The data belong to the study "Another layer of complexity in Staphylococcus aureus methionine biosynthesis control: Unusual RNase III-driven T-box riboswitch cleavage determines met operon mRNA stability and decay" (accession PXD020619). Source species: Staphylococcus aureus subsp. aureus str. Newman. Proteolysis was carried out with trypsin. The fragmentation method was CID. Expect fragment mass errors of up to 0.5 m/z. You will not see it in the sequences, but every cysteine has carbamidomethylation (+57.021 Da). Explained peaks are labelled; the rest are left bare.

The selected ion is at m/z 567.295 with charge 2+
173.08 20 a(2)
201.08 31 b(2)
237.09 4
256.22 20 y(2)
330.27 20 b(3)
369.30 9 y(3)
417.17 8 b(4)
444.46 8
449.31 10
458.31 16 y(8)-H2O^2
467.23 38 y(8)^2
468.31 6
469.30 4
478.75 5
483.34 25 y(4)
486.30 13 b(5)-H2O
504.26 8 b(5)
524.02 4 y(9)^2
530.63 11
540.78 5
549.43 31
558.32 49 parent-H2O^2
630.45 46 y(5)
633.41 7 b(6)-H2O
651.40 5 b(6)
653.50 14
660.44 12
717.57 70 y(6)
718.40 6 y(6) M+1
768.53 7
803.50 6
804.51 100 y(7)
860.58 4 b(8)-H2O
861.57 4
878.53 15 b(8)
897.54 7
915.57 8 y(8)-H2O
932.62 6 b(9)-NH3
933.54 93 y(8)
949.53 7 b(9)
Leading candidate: SLESSFNIAR[Label:13C(6)15N(4)] (confidence 99%)
Intensity explained: 82% | Taxon: Staphylococcus aureus | Observed mass: 1132.575 Da | Residues the ladder does not order: none